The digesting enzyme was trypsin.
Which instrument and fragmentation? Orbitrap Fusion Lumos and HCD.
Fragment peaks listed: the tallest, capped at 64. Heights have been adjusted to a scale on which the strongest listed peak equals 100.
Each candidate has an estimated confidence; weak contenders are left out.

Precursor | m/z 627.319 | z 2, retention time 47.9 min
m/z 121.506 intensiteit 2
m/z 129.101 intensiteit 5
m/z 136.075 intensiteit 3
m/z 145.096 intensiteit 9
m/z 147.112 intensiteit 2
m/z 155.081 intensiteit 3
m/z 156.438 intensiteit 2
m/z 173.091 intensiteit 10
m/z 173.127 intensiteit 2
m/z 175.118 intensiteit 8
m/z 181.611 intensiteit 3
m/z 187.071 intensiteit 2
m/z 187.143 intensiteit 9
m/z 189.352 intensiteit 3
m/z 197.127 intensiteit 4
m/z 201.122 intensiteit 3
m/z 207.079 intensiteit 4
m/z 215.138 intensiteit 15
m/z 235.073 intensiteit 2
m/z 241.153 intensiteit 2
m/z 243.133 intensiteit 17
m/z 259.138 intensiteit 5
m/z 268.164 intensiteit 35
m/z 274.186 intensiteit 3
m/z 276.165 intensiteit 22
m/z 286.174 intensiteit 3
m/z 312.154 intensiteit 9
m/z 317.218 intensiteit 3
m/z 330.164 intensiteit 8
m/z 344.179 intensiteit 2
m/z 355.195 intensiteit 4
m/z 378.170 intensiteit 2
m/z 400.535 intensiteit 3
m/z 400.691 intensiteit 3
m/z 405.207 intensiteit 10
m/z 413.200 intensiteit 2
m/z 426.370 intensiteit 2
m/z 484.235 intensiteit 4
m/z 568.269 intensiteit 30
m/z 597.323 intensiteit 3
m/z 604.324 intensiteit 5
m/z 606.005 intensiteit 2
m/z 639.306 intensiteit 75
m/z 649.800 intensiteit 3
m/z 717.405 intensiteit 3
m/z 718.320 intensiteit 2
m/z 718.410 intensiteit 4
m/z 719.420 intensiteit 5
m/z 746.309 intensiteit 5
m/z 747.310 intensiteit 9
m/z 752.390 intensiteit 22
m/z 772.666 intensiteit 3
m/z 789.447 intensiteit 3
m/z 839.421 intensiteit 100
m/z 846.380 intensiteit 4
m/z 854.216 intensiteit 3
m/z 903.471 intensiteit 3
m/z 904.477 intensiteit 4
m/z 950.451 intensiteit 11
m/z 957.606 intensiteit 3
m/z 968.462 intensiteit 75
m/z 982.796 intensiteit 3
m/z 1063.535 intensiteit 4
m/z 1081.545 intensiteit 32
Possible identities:
1. ATLESIAYQ[+0.9840]TR, probability 99%
Formula: C54H88N14O20
Monoisotopic mass: 1252.6299 Da
Explained intensity: 82%
Order taken from the database: A1-T2
Peaks accounted for: 136.075 imm(Y) | 145.096 a2 | 155.081 b2-H2O | 173.091 b2 | 173.127 internal-SI-CO | 175.118 y1 | 187.143 internal-TL-CO | 197.127 internal-TL-H2O | 201.122 internal-SI | 215.138 internal-TL | 243.133 internal-LE | 259.138 y2-NH3 | 268.164 b3-H2O | 276.165 y2 | 286.174 b3 | 312.154 internal-LES-H2O | 330.164 internal-LES | 344.179 internal-TLE | 405.207 y3 | 484.235 b5-H2O | 568.269 y4 | 597.323 b6-H2O | 639.306 y5 | 752.390 y6 | 839.421 y7 | 950.451 y8-H2O | 968.462 y8 | 1063.535 y9-H2O | 1081.545 y9